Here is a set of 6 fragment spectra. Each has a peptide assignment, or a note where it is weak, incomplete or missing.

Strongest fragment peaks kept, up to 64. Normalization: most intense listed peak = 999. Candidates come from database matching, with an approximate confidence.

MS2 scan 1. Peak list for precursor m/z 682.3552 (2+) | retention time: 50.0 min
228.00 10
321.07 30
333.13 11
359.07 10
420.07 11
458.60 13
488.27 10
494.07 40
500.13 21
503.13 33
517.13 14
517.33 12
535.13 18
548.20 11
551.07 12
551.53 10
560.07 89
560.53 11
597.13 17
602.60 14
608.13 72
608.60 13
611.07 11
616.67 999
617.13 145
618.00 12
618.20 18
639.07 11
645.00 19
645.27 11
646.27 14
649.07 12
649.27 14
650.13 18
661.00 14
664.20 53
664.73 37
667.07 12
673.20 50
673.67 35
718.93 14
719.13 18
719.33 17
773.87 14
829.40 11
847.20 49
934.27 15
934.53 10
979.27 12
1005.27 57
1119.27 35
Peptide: (tmtpro)-DDPSQSANLL
Match probability: 90%
Theoretical neutral mass: 1362.6952 Da
Matched intensity: 10%
Protein match: Immunoglobulin G-binding protein A (spa, P38507)
Protein's organism: Staphylococcus aureus
Ions assigned: [(500.13, "y5-NH3"), (673.20, "precursor-H2O++"), (847.20, "b5"), (1005.27, "b7"), (1119.27, "b8")]

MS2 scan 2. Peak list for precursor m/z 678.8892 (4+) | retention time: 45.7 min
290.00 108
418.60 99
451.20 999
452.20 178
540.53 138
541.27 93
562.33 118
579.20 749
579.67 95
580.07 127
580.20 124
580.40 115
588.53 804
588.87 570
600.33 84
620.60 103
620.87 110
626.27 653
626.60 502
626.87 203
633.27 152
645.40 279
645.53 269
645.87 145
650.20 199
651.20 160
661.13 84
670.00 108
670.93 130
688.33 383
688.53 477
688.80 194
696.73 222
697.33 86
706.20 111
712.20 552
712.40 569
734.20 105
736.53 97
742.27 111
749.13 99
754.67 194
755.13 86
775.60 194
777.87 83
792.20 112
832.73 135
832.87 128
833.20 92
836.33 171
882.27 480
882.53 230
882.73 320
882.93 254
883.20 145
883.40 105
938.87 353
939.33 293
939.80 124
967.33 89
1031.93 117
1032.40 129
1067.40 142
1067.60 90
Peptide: (tmtpro)-LK(tmtpro)DDPSQSANVLGEAQK(tmtpro)
Match probability: 99%
Theoretical neutral mass: 2711.5275 Da
Matched intensity: 28%
Protein match: Immunoglobulin G-binding protein A (spa, P38507)
Protein's organism: Staphylococcus aureus
Ions assigned: [(451.20, "y1"), (452.20, "y1 isotope"), (579.20, "y2"), (633.27, "y3-NH3 or b6++"), (650.20, "y3"), (661.13, "y10++"), (696.73, "b7++"), (832.73, "b10++"), (836.33, "y5"), (882.27, "b11++"), (938.87, "b12++"), (967.33, "b13++"), (1031.93, "b14++"), (1067.40, "b15++")]

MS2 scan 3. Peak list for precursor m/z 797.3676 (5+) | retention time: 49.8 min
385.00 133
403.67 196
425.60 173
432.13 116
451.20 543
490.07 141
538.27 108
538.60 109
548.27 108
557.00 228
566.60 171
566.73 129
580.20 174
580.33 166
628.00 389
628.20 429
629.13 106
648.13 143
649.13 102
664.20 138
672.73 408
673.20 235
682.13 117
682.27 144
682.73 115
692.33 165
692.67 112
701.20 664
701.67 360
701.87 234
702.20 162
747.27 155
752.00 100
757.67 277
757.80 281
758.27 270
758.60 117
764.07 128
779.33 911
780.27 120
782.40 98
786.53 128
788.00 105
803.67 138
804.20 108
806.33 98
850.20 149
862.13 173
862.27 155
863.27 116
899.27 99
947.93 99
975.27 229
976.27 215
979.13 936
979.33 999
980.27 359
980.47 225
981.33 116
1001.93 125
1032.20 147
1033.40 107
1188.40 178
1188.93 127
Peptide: (tmtpro)-GGGGDMAEPSEAGDAPPDDGPPGELGPDGPDGPEEK(tmtpro) picked at isotope +1
Match probability: 99%
Theoretical neutral mass: 3980.7991 Da
Matched intensity: 34%
Protein match: U1 small nuclear ribonucleoprotein 70 kDa (SNRNP70, P08621)
Protein's organism: Homo sapiens
Ions assigned: [(451.20, "y1"), (580.20, "y2"), (648.13, "b5"), (672.73, "y10++"), (701.20, "y11++"), (779.33, "b6"), (780.27, "b6 isotope"), (806.33, "y4"), (850.20, "b7"), (979.33, "b8"), (980.27, "b8 isotope"), (1188.40, "y21++")]

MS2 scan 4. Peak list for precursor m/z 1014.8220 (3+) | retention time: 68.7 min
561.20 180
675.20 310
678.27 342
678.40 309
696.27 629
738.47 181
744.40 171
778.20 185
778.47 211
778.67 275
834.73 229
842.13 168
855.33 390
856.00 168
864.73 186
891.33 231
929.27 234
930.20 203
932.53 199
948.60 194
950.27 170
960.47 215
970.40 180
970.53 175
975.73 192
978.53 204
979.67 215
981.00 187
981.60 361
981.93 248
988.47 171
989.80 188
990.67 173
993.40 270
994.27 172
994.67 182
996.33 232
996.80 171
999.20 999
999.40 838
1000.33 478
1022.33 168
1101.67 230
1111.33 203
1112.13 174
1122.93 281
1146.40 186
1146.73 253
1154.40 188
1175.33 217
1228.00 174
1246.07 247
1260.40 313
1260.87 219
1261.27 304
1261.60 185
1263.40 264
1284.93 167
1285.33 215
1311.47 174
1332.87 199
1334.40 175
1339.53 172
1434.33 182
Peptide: none found

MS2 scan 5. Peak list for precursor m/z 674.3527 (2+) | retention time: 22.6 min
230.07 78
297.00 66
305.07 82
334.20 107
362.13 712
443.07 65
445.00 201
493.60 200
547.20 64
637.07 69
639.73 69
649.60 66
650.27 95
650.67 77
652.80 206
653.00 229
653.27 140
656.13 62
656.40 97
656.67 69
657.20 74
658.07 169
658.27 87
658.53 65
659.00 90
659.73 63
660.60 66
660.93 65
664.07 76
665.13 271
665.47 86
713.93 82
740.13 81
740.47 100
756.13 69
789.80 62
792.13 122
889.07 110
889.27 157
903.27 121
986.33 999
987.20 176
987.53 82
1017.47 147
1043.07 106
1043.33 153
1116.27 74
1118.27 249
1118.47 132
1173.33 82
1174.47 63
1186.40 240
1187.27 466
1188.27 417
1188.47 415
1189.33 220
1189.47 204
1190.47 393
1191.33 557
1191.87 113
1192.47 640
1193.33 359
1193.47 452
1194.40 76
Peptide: (tmtpro)-GPPPSYGGS(-h2o)SR
Match probability: 45%
Competing matches: (tmtpro)-GPPPSYGGSS(-h2o)R, 45%
Ions assigned (top candidate): [(305.07, "y6++"), (334.20, "a1"), (362.13, "b1"), (445.00, "y5"), (493.60, "y10++"), (653.27, "b4"), (665.13, "precursor-H2O++"), (792.13, "y8"), (889.27, "y9"), (903.27, "b6"), (986.33, "y10"), (987.20, "y10 isotope"), (1017.47, "b8"), (1173.33, "b10"), (1174.47, "b10 isotope")]

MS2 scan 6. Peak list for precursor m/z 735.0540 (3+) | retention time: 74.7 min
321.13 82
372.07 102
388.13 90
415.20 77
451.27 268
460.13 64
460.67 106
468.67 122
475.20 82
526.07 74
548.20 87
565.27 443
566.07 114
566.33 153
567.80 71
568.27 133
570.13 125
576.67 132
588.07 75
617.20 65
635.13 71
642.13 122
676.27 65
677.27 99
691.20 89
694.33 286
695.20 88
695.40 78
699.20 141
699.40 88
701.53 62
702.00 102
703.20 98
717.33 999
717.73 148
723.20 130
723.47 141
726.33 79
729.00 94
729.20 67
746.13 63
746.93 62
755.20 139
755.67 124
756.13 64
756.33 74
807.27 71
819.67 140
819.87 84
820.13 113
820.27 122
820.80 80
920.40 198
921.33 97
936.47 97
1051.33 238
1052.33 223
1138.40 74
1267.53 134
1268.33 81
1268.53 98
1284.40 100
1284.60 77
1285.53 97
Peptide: (tmtpro)-LMEEIMSEK(glut)ENK(tmtpro)
Match probability: 90%
Theoretical neutral mass: 2202.1409 Da
Matched intensity: 38%
Protein match: Probable ATP-dependent RNA helicase DDX5 (DDX5, P17844)
Protein's organism: Homo sapiens
Ions assigned: [(451.27, "y1"), (468.67, "y4++"), (526.07, "b6++"), (565.27, "y2"), (566.07, "y2 isotope"), (567.80, "y6-H2O++"), (576.67, "y6++"), (642.13, "y7++"), (676.27, "y3-H2O"), (677.27, "y3-NH3"), (694.33, "y3"), (695.20, "y3 isotope"), (729.00, "precursor-H2O+++"), (755.20, "b9++"), (807.27, "b4"), (820.13, "b10++"), (920.40, "b5"), (921.33, "b5 isotope"), (936.47, "y4"), (1051.33, "b6"), (1138.40, "b7"), (1267.53, "b8")]

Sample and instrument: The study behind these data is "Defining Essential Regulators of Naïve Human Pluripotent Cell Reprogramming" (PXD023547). Sample origin: Homo sapiens. The sample: material: pluripotent stem cell chromatin; extract: anti-PCGF3+5 chromatin immunoprecipitation (RIME). The protease used was trypsin. Peptides were fragmented with CID and the spectra were recorded on Orbitrap Fusion Lumos. The fragment scans are low resolution (about ±0.5 m/z).